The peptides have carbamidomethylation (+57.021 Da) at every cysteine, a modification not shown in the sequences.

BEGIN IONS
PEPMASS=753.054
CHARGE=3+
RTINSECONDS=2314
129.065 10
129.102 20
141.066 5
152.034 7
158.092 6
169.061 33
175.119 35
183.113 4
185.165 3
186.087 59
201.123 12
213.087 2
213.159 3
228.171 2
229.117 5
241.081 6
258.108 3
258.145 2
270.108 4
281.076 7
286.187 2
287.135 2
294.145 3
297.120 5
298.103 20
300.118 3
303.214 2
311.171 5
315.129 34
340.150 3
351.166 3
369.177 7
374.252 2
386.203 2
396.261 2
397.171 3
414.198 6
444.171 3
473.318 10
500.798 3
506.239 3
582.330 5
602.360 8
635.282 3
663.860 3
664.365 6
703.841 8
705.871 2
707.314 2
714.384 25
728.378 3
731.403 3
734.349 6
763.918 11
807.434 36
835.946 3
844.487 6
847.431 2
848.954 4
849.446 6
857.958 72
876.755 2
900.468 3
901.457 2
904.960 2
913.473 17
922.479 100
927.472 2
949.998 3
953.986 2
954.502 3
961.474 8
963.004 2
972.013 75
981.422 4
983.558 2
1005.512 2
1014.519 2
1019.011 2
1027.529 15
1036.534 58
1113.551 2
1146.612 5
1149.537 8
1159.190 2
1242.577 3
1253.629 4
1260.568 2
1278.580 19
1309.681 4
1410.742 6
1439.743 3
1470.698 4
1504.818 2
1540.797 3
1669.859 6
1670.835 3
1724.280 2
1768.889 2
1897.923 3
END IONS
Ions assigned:
175.119  y_1 +R
303.214  y_2 +K
374.252  y_3 +A
473.318  y_4 +V
602.360  y_5 +E
731.403  y_6 +E
844.487  y_7 +L
500.798  y_8++ +R
582.330  y_9++ +Y
663.860  y_10++ +Y
714.384  y_11++ +T
763.918  y_12++ +V
807.434  y_13++ +S
857.958  y_14++ +T
922.479  y_15++ +E
972.013  y_16++ +V
1036.534  y_17++ +E
186.087  b_2 +GQ
315.129  b_3 +E
414.198  b_4 +V
286.187  y_2-NH3
983.558  y_8-NH3
1309.681  y_10-NH3
1410.742  y_11-NH3
705.871  y_11-NH3++
848.954  y_14-H2O++
849.446  y_14-NH3++
913.473  y_15-H2O++
963.004  y_16-H2O++
1027.529  y_17-H2O++
169.061  b_2-NH3
297.120  b_3-H2O
298.103  b_3-NH3
397.171  b_4-NH3
158.092  a_2
287.135  a_3
386.203  a_4
183.113  internal VT-H2O
201.123  internal VT
229.117  internal EV
258.108  internal QE
Best hit: GQEVETSVTYYRLEEVAKR
Chance of being right: 99%
Other candidates: n/a
Cleavages seen: 17 of 18; Species: Homo sapiens; Residues whose order the peaks leave open: G1-Q2

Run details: This one is from Homo sapiens. Protein cleavage by trypsin. Fragmentation: HCD.